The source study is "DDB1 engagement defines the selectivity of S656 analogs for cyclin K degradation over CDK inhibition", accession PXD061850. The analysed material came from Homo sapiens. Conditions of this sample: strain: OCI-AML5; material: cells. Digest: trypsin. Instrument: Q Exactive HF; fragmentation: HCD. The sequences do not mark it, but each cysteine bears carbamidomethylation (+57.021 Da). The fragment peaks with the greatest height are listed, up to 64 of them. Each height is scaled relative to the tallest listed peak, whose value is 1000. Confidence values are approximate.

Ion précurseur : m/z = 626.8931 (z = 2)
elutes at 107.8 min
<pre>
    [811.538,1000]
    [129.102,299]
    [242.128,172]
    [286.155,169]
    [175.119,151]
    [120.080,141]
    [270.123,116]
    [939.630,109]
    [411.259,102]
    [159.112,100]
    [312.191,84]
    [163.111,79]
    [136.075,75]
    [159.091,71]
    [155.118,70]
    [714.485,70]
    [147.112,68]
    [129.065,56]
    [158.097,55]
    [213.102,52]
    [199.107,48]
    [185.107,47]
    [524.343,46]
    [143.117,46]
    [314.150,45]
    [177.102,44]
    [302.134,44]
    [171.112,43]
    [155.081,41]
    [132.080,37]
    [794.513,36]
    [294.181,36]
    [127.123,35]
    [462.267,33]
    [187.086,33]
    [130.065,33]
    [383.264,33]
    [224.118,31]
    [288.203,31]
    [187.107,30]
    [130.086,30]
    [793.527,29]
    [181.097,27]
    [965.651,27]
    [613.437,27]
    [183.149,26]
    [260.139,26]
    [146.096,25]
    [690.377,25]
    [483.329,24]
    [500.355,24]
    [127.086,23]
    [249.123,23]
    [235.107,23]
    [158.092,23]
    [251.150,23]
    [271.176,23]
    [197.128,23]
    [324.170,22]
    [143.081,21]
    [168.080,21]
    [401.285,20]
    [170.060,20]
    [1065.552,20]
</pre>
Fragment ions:
m/z 175.119: y1 +R
m/z 288.203: y2 +L
m/z 401.285: y3 +I
m/z 500.355: y4 +V
m/z 613.437: y5 +L
m/z 714.485: y6 +T
m/z 811.538: y7 +P
m/z 939.630: y8 +K
m/z 314.150: b2 +(+26.02)-TW
m/z 158.092: y1-NH3
m/z 271.176: y2-NH3
m/z 483.329: y4-NH3
m/z 793.527: y7-H2O
m/z 794.513: y7-NH3
m/z 286.155: a2
m/z 171.112: int. PT-CO
m/z 181.097: int. PT-H2O
m/z 199.107: int. PT
m/z 294.181: int. PTL-H2O
m/z 312.191: int. PTL
m/z 411.259: int. PTLV
m/z 524.343: int. PTLVI
m/z 159.091: imm. W
Putative IDs:
- (+26.02)-TWKPTLVILR (confidence 90%)
Precursor mass error: +1.1 ppm; Matched intensity: 51%; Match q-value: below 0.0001; Protein: Actin-related protein 2/3 complex subunit 1B (ARPC1B, O15143); Position in protein: 85-94; Protein's organism: Homo sapiens; Observed mass: 1251.772 Da; Order not shown by the fragments: T1-W2